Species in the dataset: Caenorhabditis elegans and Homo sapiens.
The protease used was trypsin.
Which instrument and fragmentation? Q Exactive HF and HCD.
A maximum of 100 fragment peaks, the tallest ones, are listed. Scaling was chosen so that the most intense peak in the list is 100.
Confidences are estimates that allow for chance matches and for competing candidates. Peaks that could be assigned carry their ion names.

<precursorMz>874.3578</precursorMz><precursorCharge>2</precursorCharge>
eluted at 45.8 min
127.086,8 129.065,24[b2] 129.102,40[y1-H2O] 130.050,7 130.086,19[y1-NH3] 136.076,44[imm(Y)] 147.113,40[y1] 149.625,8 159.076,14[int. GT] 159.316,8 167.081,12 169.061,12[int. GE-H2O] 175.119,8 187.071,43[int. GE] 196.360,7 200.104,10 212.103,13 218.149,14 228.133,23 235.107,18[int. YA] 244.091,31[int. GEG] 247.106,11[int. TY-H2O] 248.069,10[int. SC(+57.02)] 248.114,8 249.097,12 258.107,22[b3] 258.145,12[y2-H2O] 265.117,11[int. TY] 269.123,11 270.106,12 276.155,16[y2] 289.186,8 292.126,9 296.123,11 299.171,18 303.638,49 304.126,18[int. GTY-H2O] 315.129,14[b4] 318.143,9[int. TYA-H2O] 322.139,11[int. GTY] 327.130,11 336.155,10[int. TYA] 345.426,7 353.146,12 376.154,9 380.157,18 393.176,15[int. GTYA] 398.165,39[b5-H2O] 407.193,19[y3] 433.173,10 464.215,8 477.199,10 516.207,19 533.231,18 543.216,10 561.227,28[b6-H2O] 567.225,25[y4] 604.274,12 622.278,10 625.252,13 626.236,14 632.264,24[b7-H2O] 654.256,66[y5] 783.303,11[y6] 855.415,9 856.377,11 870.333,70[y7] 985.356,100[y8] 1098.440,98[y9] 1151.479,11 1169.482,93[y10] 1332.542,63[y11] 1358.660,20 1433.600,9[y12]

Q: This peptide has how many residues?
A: Number of residues: 16.

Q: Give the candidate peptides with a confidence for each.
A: AGEGTYALDSESC(+57.02)MEK
Confidence: 99%
Alternative assignments: nothing close

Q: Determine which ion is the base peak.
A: That peak, m/z 985.356, is y8: the last 8 residues (DSESCMEK), charge 1+.